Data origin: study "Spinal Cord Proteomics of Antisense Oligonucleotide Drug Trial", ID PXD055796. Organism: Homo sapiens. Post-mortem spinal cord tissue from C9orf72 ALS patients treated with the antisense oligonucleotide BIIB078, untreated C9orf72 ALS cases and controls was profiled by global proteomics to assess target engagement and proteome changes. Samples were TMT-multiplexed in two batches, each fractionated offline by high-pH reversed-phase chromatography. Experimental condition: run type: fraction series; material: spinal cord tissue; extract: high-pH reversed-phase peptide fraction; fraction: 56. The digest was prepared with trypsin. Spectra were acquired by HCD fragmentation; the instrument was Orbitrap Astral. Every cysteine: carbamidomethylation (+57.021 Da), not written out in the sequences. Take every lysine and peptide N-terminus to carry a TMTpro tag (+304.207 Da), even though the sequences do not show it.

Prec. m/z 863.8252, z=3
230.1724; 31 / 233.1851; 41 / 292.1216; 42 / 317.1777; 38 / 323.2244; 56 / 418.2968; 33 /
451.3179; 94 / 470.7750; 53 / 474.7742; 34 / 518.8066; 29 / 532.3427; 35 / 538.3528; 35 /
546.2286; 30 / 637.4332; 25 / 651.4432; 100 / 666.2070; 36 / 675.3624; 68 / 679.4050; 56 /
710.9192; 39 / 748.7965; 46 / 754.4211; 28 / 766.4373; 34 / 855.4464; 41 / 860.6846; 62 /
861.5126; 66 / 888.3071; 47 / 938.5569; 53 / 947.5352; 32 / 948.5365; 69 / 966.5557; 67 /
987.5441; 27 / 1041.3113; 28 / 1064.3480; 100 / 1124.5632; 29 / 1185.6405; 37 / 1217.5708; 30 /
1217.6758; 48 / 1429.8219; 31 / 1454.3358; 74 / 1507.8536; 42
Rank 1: LNFSISPPTFVSGVGMLSK
How sure: confident, 99%
Formula: C107[13C]14H195N23[15N]4O32S
Share of listed intensity explained: 40%
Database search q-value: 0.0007
Organism: Homo sapiens
Fragment matches:
230.1724; 31 <?> / 233.1851; 41 <?> / 292.1216; 42 <?> / 317.1777; 38 <?> / 323.2244; 56 <?> / 418.2968; 33 <b1> /
451.3179; 94 <y1> / 470.7750; 53 <?> / 474.7742; 34 <?> / 518.8066; 29 <?> / 532.3427; 35 <b2> / 538.3528; 35 <y2> /
546.2286; 30 <?> / 637.4332; 25 <?> / 651.4432; 100 <y3> / 666.2070; 36 <?> / 675.3624; 68 <?> / 679.4050; 56 <b3> /
710.9192; 39 <?> / 748.7965; 46 <?> / 754.4211; 28 <?> / 766.4373; 34 <b4> / 855.4464; 41 <?> / 860.6846; 62 <?> /
861.5126; 66 <b5-H2O> / 888.3071; 47 <?> / 938.5569; 53 <y6> / 947.5352; 32 <y16-NH3++> / 948.5365; 69 <b6-H2O> / 966.5557; 67 <b6> /
987.5441; 27 <?> / 1041.3113; 28 <?> / 1064.3480; 100 <?> / 1124.5632; 29 <?> / 1185.6405; 37 <?> / 1217.5708; 30 <?> /
1217.6758; 48 <?> / 1429.8219; 31 <y11> / 1454.3358; 74 <?> / 1507.8536; 42 <b11>